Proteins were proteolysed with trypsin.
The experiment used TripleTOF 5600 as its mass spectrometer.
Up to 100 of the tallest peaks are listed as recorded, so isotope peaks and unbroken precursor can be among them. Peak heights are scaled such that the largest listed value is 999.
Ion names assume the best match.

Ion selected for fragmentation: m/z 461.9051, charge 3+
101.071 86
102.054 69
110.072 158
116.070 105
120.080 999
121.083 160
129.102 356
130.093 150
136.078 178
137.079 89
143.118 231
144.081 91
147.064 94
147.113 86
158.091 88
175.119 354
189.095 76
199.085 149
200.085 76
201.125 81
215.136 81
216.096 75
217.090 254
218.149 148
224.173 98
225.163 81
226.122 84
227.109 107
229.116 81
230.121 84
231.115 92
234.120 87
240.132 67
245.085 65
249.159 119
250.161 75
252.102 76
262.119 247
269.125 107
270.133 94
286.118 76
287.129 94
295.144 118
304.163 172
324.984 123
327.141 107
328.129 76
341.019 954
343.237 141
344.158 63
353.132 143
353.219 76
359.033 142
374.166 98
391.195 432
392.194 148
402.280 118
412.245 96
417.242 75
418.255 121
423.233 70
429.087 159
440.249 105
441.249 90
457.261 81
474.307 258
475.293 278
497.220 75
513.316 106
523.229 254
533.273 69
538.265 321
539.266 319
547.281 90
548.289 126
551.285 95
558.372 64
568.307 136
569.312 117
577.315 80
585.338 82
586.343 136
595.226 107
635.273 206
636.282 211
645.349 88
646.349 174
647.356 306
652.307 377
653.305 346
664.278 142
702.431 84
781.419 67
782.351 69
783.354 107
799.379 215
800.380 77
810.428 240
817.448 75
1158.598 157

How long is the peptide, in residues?
Length: 11 residues.

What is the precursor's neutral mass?
1382.693 Da, where the mass equals 3 times (m/z − 1.00728).

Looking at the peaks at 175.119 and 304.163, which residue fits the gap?
Spacing 129.044 -> glutamate (E), residue mass 129.043.

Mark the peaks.
imm Q (101.071), imm E (102.054), imm F (120.080), imm F isotope (121.083), y1-NH3 (158.091), y1 (175.119), b2-NH3 (225.163), y2 (304.163), b3 (343.237), internal-TNQ (344.158), y3-NH3 (374.166), y3 (391.195), b4-NH3 (440.249), y4 (538.265), b5-NH3 (568.307), b5 (585.338), y5 (652.307), y6-NH3 (782.351), y6 (799.379), y6 isotope (800.380)

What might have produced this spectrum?
KLTNQFNFSER
Est. probability: 0.99

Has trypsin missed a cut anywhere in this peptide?
1, on the C-terminal side of K1.

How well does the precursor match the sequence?
The error is -0.6 ppm relative to the theoretical m/z of 461.9054.

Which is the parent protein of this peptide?
Dynein axonemal intermediate chain 1 (DNAI1, G1T982), residues 191 to 201.